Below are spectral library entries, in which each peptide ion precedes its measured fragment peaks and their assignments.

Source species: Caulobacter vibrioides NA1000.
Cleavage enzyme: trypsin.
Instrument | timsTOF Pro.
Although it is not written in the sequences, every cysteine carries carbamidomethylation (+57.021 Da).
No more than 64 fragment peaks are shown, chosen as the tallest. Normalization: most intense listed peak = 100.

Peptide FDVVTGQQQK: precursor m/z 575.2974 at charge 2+
<pre>
	218.097|3.5
	235.108|6.3 "a2"
	236.105|5.0
	263.102|28.8 "b2"
	286.173|2.3
	287.133|2.1 "internal TGQ"
	302.106|2.2
	304.163|3.5
	314.196|2.3
	316.165|4.9
	324.155|2.4
	334.174|10.9 "a3"
	345.184|2.3 "y6^2"
	346.181|4.4
	362.172|36.6 "b3"
	364.147|4.6
	368.192|4.3
	371.685|2.4
	384.206|2.1
	386.203|10.4 "y3-NH3"
	395.217|3.2
	414.207|3.2
	415.192|8.0 "internal TGQQ"
	425.179|2.4
	431.237|4.4
	432.216|5.0
	433.243|8.2 "a4"
	443.228|2.1 "b4-H2O"
	461.238|2.5 "b4"
	463.211|2.2
	467.718|2.7
	485.136|2.2
	492.205|2.3
	514.262|3.4 "y4-NH3"
	525.229|2.0
	526.226|3.7
	531.290|4.6 "y4"
	543.255|3.7
	558.290|2.1
	562.286|2.2 "b5"
	571.282|11.4 "y5-NH3"
	588.311|42.2 "y5"
	602.330|2.8
	626.319|2.7
	641.353|4.3
	641.372|27.6
	644.323|2.4
	671.334|17.3
	677.298|2.1
	684.336|2.2
	689.359|100.0 "y6"
	741.408|6.4
	769.426|4.5
	770.403|7.1
	788.425|63.2 "y7"
	829.457|6.7
	869.483|2.5 "y8-H2O"
	887.449|2.9
	887.493|19.3 "y8"
	887.514|7.1
	992.522|4.3
	1002.524|5.0 "y9"
	1003.522|5.5 "y9 M+1"
	1131.568|3.4
</pre>
Certainty: 0.99